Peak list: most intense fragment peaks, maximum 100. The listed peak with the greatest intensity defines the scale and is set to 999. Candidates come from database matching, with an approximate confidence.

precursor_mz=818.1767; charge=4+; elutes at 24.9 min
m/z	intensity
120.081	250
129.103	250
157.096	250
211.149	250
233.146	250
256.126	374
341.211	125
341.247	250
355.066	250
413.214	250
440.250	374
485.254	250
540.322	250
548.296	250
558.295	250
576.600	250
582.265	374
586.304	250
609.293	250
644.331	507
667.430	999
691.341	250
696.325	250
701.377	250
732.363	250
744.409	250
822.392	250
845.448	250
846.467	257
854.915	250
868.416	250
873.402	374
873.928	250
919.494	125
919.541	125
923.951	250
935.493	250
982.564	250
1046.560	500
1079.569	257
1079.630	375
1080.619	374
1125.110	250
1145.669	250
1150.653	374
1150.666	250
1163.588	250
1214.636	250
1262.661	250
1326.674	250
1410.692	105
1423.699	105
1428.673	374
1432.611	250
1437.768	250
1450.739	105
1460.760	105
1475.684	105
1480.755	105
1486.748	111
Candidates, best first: {"SPALATDQTHSAAGTAYTVLYAPLSDPRPAVK": 0.60, "another sequence or form": 0.40}
Neutral mass: 3268.678 Da
Annotated peaks:
ion	m/z
y6	667.430
y9	982.564
y10	1079.630
y10²⁺	540.322
y11	1150.653
b3	256.126
b5	440.250
b17²⁺	822.392
y1-H2O	129.103
b9-NH3	868.416
b12-NH3²⁺	582.265
b15-H2O²⁺	696.325
a2	157.096

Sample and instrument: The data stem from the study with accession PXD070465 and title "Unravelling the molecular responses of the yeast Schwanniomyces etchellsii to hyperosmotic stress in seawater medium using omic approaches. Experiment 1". Sample conditions: organism: Schwanniomyces etchellsii; strain: CECT 11406; material: yeast cells. Enzyme used for proteolysis: trypsin. For these measurements the instrument was TripleTOF 6600+.